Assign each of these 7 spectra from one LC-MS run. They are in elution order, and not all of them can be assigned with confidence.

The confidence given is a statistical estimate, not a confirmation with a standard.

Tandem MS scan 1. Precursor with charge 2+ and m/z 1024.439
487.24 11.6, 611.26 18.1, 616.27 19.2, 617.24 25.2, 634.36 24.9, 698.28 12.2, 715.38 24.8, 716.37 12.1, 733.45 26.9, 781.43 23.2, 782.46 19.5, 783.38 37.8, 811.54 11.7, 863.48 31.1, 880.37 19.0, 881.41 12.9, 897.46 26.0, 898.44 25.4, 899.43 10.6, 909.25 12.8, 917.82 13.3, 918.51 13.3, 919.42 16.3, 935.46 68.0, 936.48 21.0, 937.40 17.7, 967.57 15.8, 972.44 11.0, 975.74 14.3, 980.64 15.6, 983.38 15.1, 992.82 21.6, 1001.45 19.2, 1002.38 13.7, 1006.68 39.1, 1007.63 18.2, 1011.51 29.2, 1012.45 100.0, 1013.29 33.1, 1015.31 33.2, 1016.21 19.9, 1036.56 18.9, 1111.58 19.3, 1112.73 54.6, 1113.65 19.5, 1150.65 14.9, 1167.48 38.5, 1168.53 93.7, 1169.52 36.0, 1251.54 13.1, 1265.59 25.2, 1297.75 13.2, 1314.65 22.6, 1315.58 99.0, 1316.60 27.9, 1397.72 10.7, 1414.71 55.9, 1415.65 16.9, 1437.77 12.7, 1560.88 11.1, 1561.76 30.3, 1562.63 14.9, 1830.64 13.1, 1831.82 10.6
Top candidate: NVDGTFVM(ox)GVNDGDYDN(deam)AK
Estimated confidence: probable, 95%
Could also be: none found
Intensity explained: 61%; Bonds covered: 11 of 18
Peak assignments:
m/z 487.24: b5
m/z 611.26: y5
m/z 616.27: b6-H2O
m/z 617.24: b6-NH3
m/z 634.36: b6
m/z 715.38: b7-H2O
m/z 733.45: b7
m/z 781.43: y14(2+)
m/z 783.38: y7
m/z 863.48: b8-NH3
m/z 880.37: b8 or y8-H2O
m/z 898.44: y8
m/z 899.43: y8+i
m/z 919.42: b9-H2O
m/z 967.57: y18(2+)
m/z 1012.45: y9
m/z 1013.29: y9+i
m/z 1015.31: parent-H2O(2+)
m/z 1036.56: b10
m/z 1111.58: y10
m/z 1150.65: b11
m/z 1168.53: y11
m/z 1169.52: y11+i
m/z 1265.59: b12
m/z 1315.58: y12
m/z 1316.60: y12+i
m/z 1414.71: y13
m/z 1415.65: y13+i
m/z 1437.77: b14
m/z 1561.76: y14
m/z 1562.63: y14+i
m/z 1830.64: b17
m/z 1831.82: b17+i

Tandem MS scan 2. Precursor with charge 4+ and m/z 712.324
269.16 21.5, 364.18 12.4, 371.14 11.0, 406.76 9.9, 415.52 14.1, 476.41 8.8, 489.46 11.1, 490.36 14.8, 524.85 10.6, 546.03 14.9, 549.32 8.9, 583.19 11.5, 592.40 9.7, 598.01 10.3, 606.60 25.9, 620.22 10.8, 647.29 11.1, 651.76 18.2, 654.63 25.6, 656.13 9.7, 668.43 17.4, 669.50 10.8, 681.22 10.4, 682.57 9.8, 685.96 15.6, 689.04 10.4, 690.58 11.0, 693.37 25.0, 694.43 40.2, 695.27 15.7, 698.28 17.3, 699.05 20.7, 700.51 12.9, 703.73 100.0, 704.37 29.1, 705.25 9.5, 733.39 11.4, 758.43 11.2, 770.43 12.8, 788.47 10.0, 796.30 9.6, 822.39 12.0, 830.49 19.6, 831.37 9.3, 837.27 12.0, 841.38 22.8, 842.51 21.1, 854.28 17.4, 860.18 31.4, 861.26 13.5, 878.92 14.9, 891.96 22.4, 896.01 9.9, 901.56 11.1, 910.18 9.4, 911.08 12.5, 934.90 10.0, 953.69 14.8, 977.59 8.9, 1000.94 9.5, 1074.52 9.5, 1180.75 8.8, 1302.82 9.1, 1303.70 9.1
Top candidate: HMTIWGN(deam)HSSTQYPDLFHTEVC(cam)GK
Estimated confidence: favoured, 75%
Could also be: HMTIWGNHSSTQ(deam)YPDLFHTEVC(cam)GK (outside chance, 15%)
Peak assignments for the first candidate:
m/z 269.16: b2
m/z 364.18: y3
m/z 546.03: y9(2+)
m/z 592.40: y5
m/z 693.37: y6
m/z 733.39: y12(2+)
m/z 830.49: y7
m/z 831.37: y7+i
m/z 841.38: b7
m/z 860.18: y22(3+)
m/z 878.92: b15(2+)
m/z 934.90: y16(2+)
m/z 977.59: y8
m/z 1302.82: y11
m/z 1303.70: y11+i

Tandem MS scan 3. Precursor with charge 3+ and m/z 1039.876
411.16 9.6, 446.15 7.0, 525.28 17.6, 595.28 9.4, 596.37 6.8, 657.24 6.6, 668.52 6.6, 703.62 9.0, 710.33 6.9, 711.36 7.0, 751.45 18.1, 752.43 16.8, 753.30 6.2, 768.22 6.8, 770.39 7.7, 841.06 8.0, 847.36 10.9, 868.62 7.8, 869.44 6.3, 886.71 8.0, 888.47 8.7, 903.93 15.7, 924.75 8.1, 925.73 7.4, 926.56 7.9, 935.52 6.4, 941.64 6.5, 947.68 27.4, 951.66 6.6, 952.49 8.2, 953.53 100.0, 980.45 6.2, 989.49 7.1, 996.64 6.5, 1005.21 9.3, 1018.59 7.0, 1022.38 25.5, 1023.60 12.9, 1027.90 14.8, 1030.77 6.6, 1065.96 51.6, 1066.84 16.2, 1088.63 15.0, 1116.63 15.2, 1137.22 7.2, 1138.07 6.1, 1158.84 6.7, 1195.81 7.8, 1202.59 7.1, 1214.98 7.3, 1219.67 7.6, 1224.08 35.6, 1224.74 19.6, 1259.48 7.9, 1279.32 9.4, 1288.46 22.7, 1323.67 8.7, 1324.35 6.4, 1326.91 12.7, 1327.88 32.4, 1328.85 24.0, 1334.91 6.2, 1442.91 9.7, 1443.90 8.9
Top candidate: EMPNAQGGTTPGGIISAEAPIHVSN(deam)VQLVTK
Estimated confidence: outside chance, 35%
Could also be: EMPNAQGGTTPGGIISAEAPIHVSNVQ(deam)LVTK (outside chance, 20%); something else (uncertain, 45%)
Peak assignments for the first candidate:
m/z 525.28: b5-H2O
m/z 668.52: y12(2+)
m/z 710.33: b7-H2O
m/z 847.36: y16(2+) or b18-H2O(2+)
m/z 903.93: y17(2+)
m/z 953.53: y29(3+)
m/z 1065.96: y21(2+) or b22(2+)
m/z 1116.63: y22(2+)
m/z 1195.81: y24(2+)
m/z 1224.08: y25(2+)
m/z 1279.32: y26-H2O(2+)
m/z 1288.46: y26(2+)
m/z 1323.67: y27(2+)

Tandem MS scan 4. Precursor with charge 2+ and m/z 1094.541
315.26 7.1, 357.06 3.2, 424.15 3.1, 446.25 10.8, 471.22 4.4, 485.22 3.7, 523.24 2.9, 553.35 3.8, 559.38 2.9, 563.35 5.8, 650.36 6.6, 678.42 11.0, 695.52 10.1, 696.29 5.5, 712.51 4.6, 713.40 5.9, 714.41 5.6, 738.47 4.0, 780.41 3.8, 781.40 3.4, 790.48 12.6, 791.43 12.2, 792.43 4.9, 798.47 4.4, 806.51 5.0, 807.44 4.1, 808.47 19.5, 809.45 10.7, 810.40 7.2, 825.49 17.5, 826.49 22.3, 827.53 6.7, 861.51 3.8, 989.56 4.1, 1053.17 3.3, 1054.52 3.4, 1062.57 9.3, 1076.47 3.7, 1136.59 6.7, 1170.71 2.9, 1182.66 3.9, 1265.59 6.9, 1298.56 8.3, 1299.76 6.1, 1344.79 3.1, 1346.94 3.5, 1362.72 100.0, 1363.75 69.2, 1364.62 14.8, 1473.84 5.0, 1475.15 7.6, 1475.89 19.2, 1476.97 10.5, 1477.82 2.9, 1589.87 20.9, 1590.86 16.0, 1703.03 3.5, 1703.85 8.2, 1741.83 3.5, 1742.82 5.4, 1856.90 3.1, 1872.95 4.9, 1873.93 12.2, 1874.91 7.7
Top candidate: AGLNEIN(deam)LPEM(ox)QAGSSIMPAK
Estimated confidence: favoured, 70%
Could also be: AGLN(deam)EINLPEM(ox)QAGSSIMPAK (outside chance, 25%)
Peak assignments for the first candidate:
m/z 315.26: y3
m/z 446.25: y4
m/z 485.22: b5
m/z 559.38: y5
m/z 695.52: b7-H2O
m/z 713.40: b7
m/z 738.47: y14(2+)
m/z 790.48: y8
m/z 798.47: a8
m/z 808.47: b8-H2O
m/z 826.49: b8
m/z 827.53: b8+i
m/z 861.51: y9
m/z 989.56: y10
m/z 1136.59: y11
m/z 1182.66: b11-NH3
m/z 1265.59: y12
m/z 1344.79: y13-H2O
m/z 1362.72: y13
m/z 1363.75: y13+i
m/z 1475.89: y14
m/z 1476.97: y14+i
m/z 1703.85: y16
m/z 1742.82: b17
m/z 1856.90: b18-NH3
m/z 1873.93: b18
m/z 1874.91: b18+i

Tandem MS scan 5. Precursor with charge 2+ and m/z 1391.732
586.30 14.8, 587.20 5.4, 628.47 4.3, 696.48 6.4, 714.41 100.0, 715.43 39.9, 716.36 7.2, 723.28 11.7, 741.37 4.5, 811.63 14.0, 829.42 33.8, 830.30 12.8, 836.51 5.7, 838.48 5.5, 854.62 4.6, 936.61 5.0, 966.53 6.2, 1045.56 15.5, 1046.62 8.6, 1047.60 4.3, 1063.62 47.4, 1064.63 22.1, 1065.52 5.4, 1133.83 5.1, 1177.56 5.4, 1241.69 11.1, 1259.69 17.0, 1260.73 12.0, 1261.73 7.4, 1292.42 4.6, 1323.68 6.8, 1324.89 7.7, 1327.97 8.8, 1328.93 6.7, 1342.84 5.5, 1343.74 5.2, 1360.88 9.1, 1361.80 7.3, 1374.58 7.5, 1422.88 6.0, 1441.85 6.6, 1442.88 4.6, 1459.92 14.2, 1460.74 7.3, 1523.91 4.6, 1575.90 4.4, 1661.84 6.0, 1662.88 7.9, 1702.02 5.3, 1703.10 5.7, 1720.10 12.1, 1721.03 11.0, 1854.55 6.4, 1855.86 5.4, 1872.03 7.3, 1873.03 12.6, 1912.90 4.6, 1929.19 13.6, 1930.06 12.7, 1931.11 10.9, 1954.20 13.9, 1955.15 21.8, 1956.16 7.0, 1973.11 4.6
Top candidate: SLGAIGLEIGPISDVTPVPHN(deam)GC(cam)RPPK
Estimated confidence: favoured, 80%
Could also be: SLGAIGLEIGPISDVTPVPHNGC(cam)R(cit)PPK (outside chance, 10%)
Peak assignments for the first candidate:
m/z 696.48: y6-H2O
m/z 714.41: y6
m/z 715.43: y6+i
m/z 723.28: b8-H2O
m/z 741.37: b8
m/z 811.63: y7-H2O
m/z 829.42: y7
m/z 830.30: y7+i
m/z 836.51: b9-H2O
m/z 854.62: b9
m/z 936.61: y17(2+)
m/z 966.53: y8
m/z 1045.56: y9-H2O
m/z 1063.62: y9
m/z 1064.63: y9+i
m/z 1241.69: y11-H2O
m/z 1259.69: y11
m/z 1260.73: y11+i
m/z 1323.68: b14
m/z 1342.84: y12-H2O
m/z 1360.88: y12
m/z 1361.80: y12+i
m/z 1422.88: b15
m/z 1441.85: y13-H2O
m/z 1459.92: y13
m/z 1460.74: y13+i
m/z 1523.91: b16
m/z 1661.84: y15
m/z 1702.02: b18-H2O
m/z 1703.10: b18-H2O+i
m/z 1720.10: b18
m/z 1721.03: b18+i
m/z 1872.03: y17
m/z 1929.19: y18
m/z 1930.06: y18+i
m/z 1954.20: b20

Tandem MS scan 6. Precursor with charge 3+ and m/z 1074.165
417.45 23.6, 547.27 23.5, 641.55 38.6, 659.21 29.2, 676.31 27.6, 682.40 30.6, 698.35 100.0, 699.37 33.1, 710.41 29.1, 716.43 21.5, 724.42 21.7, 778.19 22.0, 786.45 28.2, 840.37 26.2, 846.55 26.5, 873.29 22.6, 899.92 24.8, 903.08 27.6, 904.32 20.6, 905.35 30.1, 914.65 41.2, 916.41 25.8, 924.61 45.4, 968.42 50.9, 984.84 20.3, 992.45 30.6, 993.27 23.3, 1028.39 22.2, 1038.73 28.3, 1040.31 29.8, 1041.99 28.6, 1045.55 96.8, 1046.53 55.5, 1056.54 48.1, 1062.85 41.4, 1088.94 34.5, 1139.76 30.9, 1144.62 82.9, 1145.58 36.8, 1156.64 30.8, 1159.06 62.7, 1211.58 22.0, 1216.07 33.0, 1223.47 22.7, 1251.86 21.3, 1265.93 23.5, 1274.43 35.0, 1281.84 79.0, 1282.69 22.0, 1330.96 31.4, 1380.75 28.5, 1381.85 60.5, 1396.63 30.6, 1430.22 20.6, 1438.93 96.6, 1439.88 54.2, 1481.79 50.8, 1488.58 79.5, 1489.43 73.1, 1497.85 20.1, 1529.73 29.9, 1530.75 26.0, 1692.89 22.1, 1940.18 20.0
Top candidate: MNVDTDTQYAFSRPVVDHVMTN(deam)YSGMLK
Estimated confidence: probable, 90%
Could also be: none found
Intensity explained: 52%; Bonds covered: 15 of 27
Peak assignments:
m/z 641.55: y11(2+)
m/z 676.31: b6
m/z 698.35: y6
m/z 699.37: y6+i
m/z 846.55: y15(2+)
m/z 905.35: b8
m/z 914.65: y8
m/z 924.61: y16(2+)
m/z 968.42: y17(2+)
m/z 1041.99: y18(2+)
m/z 1045.55: y9
m/z 1046.53: y9+i
m/z 1088.94: b19(2+)
m/z 1139.76: b10
m/z 1144.62: y10
m/z 1145.58: y10+i
m/z 1159.06: y20(2+)
m/z 1281.84: y11
m/z 1282.69: y11+i
m/z 1330.96: y23(2+)
m/z 1396.63: y12
m/z 1438.93: y25(2+)
m/z 1488.58: y26(2+)
m/z 1529.73: b13
m/z 1530.75: b13+i
m/z 1940.18: b17

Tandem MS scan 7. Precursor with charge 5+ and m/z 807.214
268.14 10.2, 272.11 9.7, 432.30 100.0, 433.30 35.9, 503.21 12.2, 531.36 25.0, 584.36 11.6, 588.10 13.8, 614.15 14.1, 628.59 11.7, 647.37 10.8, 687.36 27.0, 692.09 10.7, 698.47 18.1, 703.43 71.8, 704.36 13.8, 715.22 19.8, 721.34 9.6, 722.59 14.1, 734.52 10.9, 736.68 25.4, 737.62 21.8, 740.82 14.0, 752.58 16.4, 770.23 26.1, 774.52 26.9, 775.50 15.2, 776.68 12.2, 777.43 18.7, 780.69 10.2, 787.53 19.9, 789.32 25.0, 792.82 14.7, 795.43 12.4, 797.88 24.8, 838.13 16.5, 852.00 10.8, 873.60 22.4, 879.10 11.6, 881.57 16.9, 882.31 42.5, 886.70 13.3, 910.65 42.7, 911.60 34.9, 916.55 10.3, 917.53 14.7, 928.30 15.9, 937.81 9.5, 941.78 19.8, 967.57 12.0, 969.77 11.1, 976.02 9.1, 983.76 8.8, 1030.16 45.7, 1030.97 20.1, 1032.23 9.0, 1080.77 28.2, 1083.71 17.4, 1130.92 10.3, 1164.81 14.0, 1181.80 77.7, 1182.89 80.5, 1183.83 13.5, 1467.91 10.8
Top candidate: IRQDNAAFLSQN(deam)ITEAVTPTVPEGYVHVYHQYTIR
Estimated confidence: outside chance, 20%
Could also be: IRQDNAAFLSQNITEAVTPTVPEGYVHVYHQYTIR as its M+1 isotope (outside chance, 15%); IRQDNAAFLSQ(deam)NITEAVTPTVPEGYVHVYHQYTIR (outside chance, 10%); IRQDN(deam)AAFLSQNITEAVTPTVPEGYVHVYHQYTIR (outside chance, 5%); something else (uncertain, 50%)
Peak assignments for the first candidate:
m/z 687.36: y17(3+)
m/z 698.47: b6
m/z 787.53: b14(2+)
m/z 852.00: b15(2+)
m/z 881.57: y14(2+)
m/z 916.55: b8
m/z 1030.16: y17(2+)
m/z 1080.77: y18(2+)

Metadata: The sample was prepared from Cutibacterium granulosum DSM 20700. The digesting enzyme was trypsin. Instrument used: Orbitrap Fusion Lumos. Fragmentation used: CID. Fragment masses are of low resolution, good to about 0.5 m/z.